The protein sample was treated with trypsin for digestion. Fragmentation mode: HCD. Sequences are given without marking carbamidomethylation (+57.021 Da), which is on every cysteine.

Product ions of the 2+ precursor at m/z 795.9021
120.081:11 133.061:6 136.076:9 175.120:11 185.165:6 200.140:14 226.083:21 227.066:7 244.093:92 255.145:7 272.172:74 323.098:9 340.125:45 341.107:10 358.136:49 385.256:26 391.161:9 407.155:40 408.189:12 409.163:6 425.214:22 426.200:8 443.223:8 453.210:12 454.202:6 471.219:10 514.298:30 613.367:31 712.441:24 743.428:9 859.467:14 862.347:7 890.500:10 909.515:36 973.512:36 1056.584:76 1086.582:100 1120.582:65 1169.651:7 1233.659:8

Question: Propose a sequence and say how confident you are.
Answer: ENNIFNM[+15.9949]VVEIPR
Estimated confidence: 0.99

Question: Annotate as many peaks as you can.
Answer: y1+ (175.12) | y2+ (272.17) | y3+ (385.26) | y4+ (514.30) | y5+ (613.37) | y6+ (712.44) | y7+ (859.47) | y8+ (973.51) | y9+ (1120.58) | y10+ (1233.66) | b2+ (244.09) | b3+ (358.14) | b4+ (471.22) | y2-NH3+ (255.15) | y8-CH4SO+ (909.52) | y9-CH4SO+ (1056.58) | b2-H2O+ (226.08) | b2-NH3+ (227.07) | b3-H2O+ (340.13) | b3-NH3+ (341.11) | b4-H2O+ (453.21) | b7-NH3+ (862.35) | a4+ (443.22) | F immonium (120.08)

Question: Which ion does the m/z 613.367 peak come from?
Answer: Ion: y5+. m/z: 613.367. Corresponds to the last 5 residues (VEIPR), charge 1+.

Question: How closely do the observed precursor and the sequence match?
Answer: The error is +1.6 ppm, given a calculated m/z of 795.9009.

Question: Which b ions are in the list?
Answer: b2, b3 and b4.

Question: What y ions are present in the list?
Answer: y1, y2, y3, y4, y5, y6, y7, y8, y9 and y10.